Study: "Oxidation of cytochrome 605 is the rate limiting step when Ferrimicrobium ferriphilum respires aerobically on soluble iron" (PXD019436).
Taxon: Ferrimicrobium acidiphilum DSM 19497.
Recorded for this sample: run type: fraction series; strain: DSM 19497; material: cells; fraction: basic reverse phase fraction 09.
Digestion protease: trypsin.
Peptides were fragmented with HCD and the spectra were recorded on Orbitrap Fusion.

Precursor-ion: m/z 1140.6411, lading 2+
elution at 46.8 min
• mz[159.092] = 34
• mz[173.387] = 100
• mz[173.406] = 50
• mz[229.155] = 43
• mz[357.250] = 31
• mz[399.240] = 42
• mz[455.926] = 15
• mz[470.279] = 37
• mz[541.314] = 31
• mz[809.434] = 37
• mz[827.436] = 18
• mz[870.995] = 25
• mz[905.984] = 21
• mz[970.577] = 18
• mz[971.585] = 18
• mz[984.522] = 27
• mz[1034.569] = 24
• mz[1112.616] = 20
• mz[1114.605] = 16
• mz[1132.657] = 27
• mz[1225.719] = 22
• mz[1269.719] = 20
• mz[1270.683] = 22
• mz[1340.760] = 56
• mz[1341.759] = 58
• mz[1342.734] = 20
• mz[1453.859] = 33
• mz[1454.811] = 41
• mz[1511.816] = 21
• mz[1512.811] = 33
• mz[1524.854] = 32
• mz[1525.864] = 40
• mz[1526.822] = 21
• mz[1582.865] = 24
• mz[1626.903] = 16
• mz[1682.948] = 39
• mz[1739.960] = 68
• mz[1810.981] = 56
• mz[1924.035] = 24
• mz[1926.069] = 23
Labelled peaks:
imm W: 159.092
y2: 229.155
y3: 357.250
b3: 399.240
b4: 470.279
b5: 541.314
b9-H2O: 809.434
b9: 827.436
b18++: 905.984
y8: 970.577
y8 13C: 971.585
y20++: 1034.569
y11: 1269.719
y12: 1340.760
y12 13C: 1341.759
y13: 1453.859
y14: 1524.854
y14 13C: 1525.864
y16: 1682.948
y17: 1739.960
b18: 1810.981
b19: 1924.035
Possible peptides:
1. VLWAAGGTAIAEGISHYILKPL: 99%
PTMs: none | Chemical formula: C108H170N26O28 | Theoretical neutral mass: 2279.2678 Da | Cleavages seen: 13 of 21 | From protein: Undecaprenyl-diphosphatase BcrC (bcrC, A0A0D8FUM3) | Protein's organism: Ferrimicrobium acidiphilum | Stretches of unproven order: V1-L2, G7-T8, E12-I14, S15-I18, P21-L22